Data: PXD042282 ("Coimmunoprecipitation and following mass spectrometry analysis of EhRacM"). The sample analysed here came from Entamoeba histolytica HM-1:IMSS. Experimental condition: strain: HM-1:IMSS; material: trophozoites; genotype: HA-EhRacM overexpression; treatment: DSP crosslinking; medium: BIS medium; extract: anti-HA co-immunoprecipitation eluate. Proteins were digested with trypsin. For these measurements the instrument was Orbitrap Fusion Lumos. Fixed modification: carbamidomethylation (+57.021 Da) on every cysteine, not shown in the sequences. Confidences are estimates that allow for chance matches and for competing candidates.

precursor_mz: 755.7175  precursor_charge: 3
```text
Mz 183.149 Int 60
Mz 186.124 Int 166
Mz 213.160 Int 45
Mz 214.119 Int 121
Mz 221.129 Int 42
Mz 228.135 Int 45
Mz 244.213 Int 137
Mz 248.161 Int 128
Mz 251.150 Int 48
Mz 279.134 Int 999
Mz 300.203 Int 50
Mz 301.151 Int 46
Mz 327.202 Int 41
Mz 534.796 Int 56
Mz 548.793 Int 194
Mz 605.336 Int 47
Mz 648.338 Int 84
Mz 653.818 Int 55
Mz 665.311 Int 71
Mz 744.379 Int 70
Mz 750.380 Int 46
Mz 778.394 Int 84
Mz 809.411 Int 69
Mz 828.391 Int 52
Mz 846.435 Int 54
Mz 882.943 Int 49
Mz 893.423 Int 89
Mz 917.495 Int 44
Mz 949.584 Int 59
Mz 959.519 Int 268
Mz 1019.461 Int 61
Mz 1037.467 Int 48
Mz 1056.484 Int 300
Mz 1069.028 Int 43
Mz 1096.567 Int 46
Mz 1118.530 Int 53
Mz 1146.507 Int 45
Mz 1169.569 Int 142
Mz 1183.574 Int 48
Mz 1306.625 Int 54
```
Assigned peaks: y(9)+ at 1056.484, b(9)+ at 959.519, b(10)++ at 548.793, b(2)+ at 186.124, y(10)+ at 1169.569, y(2)+ at 248.161, y(8)+ at 893.423, b(6)+ at 648.338, y(7)+ at 778.394, y(6)+ at 665.311, b(13)++ at 744.379, y(14)++ at 809.411, y(11)++ at 653.818, y(11)+ at 1306.625, b(8)+ at 846.435, y(15)++ at 882.943, LH internal at 251.150, b(11)++ at 605.336, b(3)+ at 301.151, y(19)++ at 1069.028
Interpretation: KGDSLFPTLHIYDISSNETK, very high, 99%
Mods: none
Monoisotopic mass: 2264.1325 Da
Intensity explained: 50%
Backbone bonds with an ion: 13 of 19
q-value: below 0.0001
From protein: Translation initiation factor beta propellor-like domain-containing protein (EHI_189410, C4M4M5)
Residues: 440-459
Species: Entamoeba histolytica